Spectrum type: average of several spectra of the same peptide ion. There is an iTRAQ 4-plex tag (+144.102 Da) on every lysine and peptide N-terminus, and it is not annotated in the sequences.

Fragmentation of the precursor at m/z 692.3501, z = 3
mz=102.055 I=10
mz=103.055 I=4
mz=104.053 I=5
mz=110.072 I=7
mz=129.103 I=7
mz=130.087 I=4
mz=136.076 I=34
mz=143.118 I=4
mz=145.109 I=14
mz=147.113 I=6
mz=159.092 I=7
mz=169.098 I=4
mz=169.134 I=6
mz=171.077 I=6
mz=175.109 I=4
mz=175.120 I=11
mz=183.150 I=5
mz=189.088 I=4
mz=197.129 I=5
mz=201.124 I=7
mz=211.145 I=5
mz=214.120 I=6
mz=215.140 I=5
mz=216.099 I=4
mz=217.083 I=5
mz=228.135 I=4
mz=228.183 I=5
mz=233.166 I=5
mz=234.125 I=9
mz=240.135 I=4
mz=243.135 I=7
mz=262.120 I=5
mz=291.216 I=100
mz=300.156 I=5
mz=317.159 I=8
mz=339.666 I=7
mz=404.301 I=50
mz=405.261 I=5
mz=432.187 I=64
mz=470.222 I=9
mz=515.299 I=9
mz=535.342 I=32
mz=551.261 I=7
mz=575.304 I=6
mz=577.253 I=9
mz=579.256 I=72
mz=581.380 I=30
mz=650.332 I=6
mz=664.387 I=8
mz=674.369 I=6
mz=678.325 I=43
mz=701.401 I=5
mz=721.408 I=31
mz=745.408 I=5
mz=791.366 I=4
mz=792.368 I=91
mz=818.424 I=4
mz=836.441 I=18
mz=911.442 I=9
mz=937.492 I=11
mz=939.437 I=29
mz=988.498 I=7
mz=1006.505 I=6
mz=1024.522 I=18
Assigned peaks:
m/z 291.22: y1
m/z 792.37: b6
m/z 579.26: b4
m/z 432.19: b3
m/z 404.30: y2
m/z 678.33: b5
m/z 535.34: y3
m/z 721.41: y5
m/z 939.44: b7
m/z 145.11: whole tag
m/z 102.06: E immonium
m/z 911.44: a7
m/z 234.13: int(NF-CO)
m/z 317.16: b2
m/z 664.39: y4
m/z 201.12: int(LS)
m/z 551.26: a4
m/z 650.33: a5
m/z 1006.51: y8-NH3
m/z 171.08: int(ST-H2O)
m/z 214.12: int(VN)
m/z 104.05: M immonium
m/z 262.12: int(NF)
m/z 216.10: int(TN)
m/z 189.09: int(ST)
m/z 818.42: y6-NH3
Peptide call: GDDFVNFLSTNGEMLK (high)
PTMs: only the fixed ones; Backbone bonds with an ion: 11 of 15; Residues whose order the peaks leave open: G1-D2, L8-N11

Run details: The sample was prepared from Plasmodium falciparum. The fragments were produced by HCD.